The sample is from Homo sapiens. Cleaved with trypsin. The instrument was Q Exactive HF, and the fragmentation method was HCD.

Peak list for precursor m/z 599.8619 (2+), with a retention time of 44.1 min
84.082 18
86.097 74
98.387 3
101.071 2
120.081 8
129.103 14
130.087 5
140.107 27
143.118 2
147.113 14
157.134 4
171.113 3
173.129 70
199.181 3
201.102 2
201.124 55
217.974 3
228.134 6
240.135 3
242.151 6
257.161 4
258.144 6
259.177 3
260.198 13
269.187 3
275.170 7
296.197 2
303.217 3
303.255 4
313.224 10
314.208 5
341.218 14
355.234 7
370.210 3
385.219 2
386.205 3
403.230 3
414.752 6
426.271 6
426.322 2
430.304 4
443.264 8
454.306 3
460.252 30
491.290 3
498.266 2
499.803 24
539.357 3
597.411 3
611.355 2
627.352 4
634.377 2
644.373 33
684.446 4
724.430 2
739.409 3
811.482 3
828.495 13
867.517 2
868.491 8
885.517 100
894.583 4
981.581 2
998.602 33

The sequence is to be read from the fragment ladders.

At charge 2+, a precursor m/z of 599.8619 gives a neutral mass of 1197.709 Da.

y ions, from the C-terminus, starting at water plus a proton (19.018):
y1 147.113: +128.095 = K
y2 275.170: +128.057 = Q
y3 403.230: +128.060 = Q
y4 460.252: +57.022 = G
y ion 644.373: +184.121 = a gap consistent with A + L/I
y ion 828.495: +184.122 = a gap consistent with A + L/I
y ion 885.517: +57.022 = G
y ion 998.602: +113.085 = L/I
Going from the last y ion to the whole peptide (MH+): 200.11 = a gap consistent with L/I + S, or T + V

b ions, from the N-terminus, starting at a proton (1.007):
b2 201.124: +200.117 = a gap consistent with L/I + S, or T + V
b3 314.208: +113.084 = L/I

That gives [200.117]LG[184.122][184.121]GQQK; these steps do not settle the rest. L = Leu or Ile.

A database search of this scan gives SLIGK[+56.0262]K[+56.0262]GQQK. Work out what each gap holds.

- SL: calculated 200.116, observed 200.117
- K[+56.0262]: calculated 184.121, observed 184.122
- K[+56.0262]: calculated 184.121, observed 184.121
The peptide's calculated mass is 1197.708 Da.

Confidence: fairly high, 90%
Explained peaks:
885.517	y(7)
86.097	imm L/I
173.129	a(2)
201.124	b(2)
644.373	y(5)
998.602	y(8)
460.252	y(4)
499.803	y(8)++
84.082	imm K-NH3
129.103	y(1)-H2O
147.113	y(1)
828.495	y(6)
443.264	y(7)++
868.491	y(7)-NH3
355.234	int. IGK[+56.0262]
275.170	y(2)
258.144	y(2)-NH3
426.271	int. GK[+56.0262]K[+56.0262]
414.752	y(6)++
242.151	int. GK[+56.0262]
314.208	b(3)
130.087	y(1)-NH3
627.352	y(5)-NH3
257.161	y(2)-H2O
403.230	y(3)
386.205	y(3)-NH3
539.357	int. IGK[+56.0262]K[+56.0262]
491.290	y(8)-NH3++
370.210	int. K[+56.0262]GQ
171.113	int. IG
498.266	int. K[+56.0262]GQQ
143.118	int. IG-CO
101.071	imm Q
296.197	b(3)-H2O
981.581	y(8)-NH3
385.219	y(3)-H2O